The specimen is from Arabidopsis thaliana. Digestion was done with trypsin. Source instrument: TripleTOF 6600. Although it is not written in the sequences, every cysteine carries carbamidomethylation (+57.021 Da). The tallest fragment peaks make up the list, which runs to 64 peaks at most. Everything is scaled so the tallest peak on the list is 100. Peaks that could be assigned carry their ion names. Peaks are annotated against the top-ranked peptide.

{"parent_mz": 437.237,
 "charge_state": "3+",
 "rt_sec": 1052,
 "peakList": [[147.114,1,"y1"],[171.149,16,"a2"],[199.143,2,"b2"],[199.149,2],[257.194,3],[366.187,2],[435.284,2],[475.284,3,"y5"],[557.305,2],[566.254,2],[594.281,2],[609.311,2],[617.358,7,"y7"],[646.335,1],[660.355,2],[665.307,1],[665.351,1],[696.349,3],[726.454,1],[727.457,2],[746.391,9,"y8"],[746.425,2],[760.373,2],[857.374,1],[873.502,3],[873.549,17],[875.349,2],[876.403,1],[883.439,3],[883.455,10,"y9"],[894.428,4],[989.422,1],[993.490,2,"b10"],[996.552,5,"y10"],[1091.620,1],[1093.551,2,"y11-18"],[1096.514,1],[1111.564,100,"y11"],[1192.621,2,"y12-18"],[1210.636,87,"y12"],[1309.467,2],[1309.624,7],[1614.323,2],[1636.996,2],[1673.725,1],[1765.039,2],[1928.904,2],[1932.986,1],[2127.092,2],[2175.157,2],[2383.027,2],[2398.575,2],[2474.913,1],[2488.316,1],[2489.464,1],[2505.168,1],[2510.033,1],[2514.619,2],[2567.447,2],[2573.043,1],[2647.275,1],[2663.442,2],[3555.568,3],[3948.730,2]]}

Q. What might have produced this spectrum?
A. {"VVDLHEAATGVAK": "near certain"}

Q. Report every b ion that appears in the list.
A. b2 and b10.

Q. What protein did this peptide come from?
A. Uncharacterized protein T1G12.19 (T1G12.19, Q9CA03), residues 588 to 600; the same sequence is also encoded elsewhere (other genes: 4).

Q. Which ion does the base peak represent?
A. The signal at m/z 1111.564 is annotated y11: the last 11 residues (DLHEAATGVAK), charge 1+.